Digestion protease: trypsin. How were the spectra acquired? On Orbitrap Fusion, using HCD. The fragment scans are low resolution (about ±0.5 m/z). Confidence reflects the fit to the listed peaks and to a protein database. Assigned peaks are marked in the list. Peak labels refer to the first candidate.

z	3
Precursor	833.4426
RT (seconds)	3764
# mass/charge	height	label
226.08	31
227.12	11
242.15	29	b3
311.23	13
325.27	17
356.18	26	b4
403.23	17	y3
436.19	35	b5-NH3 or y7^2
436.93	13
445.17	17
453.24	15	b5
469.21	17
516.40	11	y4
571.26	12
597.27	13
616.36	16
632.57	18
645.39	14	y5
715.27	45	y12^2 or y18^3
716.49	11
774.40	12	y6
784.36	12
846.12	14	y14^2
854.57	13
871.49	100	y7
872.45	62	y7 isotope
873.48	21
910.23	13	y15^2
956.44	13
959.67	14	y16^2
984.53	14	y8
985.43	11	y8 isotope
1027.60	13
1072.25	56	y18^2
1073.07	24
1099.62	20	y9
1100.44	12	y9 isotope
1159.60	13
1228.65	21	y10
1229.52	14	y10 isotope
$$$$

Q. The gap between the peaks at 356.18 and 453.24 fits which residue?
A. It works out to 97.06, which fits proline (P) (residue mass 97.05).

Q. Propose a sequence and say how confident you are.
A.
1. AVANPQVQYVSIEDIPEEIKQK, confident, 99%

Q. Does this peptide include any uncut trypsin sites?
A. Count: 1. Location: after K20.

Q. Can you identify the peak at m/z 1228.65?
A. The ion observed at m/z 1228.65 is y10. It represents the last 10 residues (EDIPEEIKQK), charge 1+.

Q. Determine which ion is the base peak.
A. Peak m/z 871.49 -> y7: the last 7 residues (PEEIKQK), charge 1+.